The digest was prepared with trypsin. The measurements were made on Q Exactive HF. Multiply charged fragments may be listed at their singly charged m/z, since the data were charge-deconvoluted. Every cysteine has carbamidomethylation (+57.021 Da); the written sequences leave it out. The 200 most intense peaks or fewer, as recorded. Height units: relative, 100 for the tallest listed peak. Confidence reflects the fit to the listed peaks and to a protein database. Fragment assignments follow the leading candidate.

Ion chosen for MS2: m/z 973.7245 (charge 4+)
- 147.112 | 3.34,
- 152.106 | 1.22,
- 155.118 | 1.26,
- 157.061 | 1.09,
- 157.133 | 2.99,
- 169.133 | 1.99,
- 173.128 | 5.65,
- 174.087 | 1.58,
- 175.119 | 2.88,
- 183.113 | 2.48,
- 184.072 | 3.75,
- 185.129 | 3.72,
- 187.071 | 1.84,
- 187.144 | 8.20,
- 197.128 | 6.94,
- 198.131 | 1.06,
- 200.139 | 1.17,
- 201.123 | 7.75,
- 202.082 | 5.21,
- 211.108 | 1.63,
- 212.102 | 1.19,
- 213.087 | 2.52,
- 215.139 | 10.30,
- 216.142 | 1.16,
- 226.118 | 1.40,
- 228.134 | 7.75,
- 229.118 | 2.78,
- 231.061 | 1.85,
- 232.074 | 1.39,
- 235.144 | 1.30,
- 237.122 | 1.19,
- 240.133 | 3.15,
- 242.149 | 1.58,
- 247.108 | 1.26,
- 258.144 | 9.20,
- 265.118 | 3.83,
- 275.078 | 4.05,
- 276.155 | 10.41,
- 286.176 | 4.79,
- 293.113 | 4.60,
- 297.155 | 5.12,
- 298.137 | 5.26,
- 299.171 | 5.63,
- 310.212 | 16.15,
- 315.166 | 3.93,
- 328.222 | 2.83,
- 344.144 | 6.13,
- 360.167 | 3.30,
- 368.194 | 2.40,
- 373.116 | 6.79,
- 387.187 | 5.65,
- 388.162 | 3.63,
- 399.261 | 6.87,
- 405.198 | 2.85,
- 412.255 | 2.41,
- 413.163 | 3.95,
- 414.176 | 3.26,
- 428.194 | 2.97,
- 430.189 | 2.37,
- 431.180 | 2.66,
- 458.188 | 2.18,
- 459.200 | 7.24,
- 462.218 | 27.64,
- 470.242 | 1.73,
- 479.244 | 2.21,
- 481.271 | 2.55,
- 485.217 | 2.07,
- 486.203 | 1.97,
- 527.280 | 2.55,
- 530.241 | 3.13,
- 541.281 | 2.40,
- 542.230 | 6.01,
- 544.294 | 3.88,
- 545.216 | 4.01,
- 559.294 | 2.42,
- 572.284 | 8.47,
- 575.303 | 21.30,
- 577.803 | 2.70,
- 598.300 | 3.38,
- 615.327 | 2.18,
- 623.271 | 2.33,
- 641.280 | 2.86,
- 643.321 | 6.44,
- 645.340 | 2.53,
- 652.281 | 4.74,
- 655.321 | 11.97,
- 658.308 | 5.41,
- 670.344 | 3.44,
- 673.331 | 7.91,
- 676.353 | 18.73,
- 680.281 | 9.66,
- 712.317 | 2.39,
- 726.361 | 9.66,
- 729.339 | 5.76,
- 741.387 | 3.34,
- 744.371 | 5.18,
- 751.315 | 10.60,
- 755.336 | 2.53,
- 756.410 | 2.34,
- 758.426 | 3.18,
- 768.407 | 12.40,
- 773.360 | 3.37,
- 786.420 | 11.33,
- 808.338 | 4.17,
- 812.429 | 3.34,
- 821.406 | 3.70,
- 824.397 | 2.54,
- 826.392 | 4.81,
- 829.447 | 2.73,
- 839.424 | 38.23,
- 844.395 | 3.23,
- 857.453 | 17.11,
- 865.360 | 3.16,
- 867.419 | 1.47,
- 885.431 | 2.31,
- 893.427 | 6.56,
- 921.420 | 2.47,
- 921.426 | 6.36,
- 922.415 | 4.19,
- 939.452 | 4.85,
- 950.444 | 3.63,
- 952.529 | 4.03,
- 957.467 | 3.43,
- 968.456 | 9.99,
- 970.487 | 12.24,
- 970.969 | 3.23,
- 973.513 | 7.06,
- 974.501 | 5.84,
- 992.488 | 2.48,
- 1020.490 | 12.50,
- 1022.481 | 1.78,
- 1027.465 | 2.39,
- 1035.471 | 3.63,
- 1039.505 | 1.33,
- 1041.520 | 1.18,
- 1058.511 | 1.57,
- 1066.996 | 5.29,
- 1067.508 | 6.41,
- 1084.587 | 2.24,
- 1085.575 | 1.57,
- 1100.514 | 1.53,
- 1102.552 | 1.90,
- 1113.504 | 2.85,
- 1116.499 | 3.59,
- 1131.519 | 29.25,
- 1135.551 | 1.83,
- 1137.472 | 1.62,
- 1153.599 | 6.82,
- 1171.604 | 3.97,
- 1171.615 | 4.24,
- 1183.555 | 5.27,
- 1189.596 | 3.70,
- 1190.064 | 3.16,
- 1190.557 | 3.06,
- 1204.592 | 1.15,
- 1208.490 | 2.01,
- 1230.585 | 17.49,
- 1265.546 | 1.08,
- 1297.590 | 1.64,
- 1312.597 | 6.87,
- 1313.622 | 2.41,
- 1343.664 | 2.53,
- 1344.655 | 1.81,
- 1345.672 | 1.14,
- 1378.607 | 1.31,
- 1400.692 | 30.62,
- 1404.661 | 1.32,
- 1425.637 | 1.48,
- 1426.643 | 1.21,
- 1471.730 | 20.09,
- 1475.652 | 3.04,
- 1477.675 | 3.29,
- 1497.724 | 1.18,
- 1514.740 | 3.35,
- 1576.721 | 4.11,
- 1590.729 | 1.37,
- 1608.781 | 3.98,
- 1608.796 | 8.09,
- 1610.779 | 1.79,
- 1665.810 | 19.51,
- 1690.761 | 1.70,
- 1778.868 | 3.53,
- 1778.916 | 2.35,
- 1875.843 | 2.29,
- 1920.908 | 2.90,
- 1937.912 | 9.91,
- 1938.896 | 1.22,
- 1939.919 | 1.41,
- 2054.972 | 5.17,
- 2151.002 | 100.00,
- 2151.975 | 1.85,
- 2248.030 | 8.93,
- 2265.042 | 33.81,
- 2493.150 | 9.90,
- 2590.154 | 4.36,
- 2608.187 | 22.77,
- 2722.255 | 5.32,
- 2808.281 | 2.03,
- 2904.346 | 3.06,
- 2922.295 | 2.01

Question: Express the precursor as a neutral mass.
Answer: The m/z less the proton mass (1.00728), all multiplied by 4, is 3890.869 Da.

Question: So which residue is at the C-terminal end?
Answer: Lysine (K)

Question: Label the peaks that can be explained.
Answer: 147.112: y1; 276.155: y2; 405.198: y3; 462.218: y4; 575.303: y5; 676.353: y6; 839.424: y7; 968.456: y8; 1131.519: y9; 1230.585: y10; 1343.664: y11; 1400.692: y12; 1471.730: y13; 1608.796: y14; 1665.810: y15; 2151.002: y19; 2265.042: y20; 2493.150: y22; 2608.187: y23; 2808.281: y25; 1404.661: y25^2; 215.139: b2; 328.222: b3; 399.261: b4; 559.294: b5; 673.331: b7; 786.420: b8; 857.453: b9; 1084.587: b11; 1171.615: b12; 1514.740: b15; 1608.781: b30^2; 258.144: y2-H2O; 387.187: y3-H2O; 821.406: y7-H2O; 950.444: y8-H2O; 1113.504: y9-H2O; 824.397: y15-H2O^2; 1920.908: y17-H2O; 1066.996: y19-H2O^2; 2248.030: y20-NH3; 2590.154: y23-H2O; 2904.346: y26-H2O; 197.128: b2-H2O; 310.212: b3-H2O; 541.281: b5-H2O; 598.300: b6-H2O; 655.321: b7-H2O; 768.407: b8-H2O; 952.529: b10-H2O; 1153.599: b12-H2O; 1497.724: b15-NH3; 187.144: a2; 645.340: a7; 758.426: a8; 157.133: int LA-CO; 173.128: int SL-CO; 174.087: int NS-CO; 183.113: int SL-H2O; 184.072: int NS-H2O; 185.129: int LA; 187.071: int GE; 200.139: int LN-CO; 201.123: int SL; 202.082: int NS; 212.102: int NP; 213.087: int PD; 228.134: int LN; 229.118: int LD; 231.061: int DD; 232.074: int AC; 237.122: int YT-CO; 242.149: int GIA; 247.108: int YT-H2O; 265.118: int YT; 275.078: int CGG; 286.176: int TLA; 293.113: int YE; 297.155: int LNS-H2O; 299.171: int ALN; 315.166: int LNS; 344.144: int LDD; 373.116: int PDC; 388.162: int CGGI; 412.255: int IALN; 430.189: int NSLD; 431.180: int SLDD; 458.188: int DDLN; 486.203: int PDCL; 680.281: int PDCLGH; 198.131: b2-H2O 13C; 216.142: b2 13C

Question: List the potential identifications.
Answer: LTLACGGIALNSLDDLNPDCLGHAGLVYEYTLGEEK
P(correct): 99%
Close rivals: -

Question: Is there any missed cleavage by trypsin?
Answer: No, none.

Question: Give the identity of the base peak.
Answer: m/z 2151.002 is due to y19, that is, the last 19 residues (PDCLGHAGLVYEYTLGEEK), charge 1+.

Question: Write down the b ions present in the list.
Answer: b2, b3, b4, b5, b7, b8, b9, b11, b12, b15 and b30.

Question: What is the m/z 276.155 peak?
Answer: At m/z 276.155: y2, corresponding to the last 2 residues (EK), charge 1+.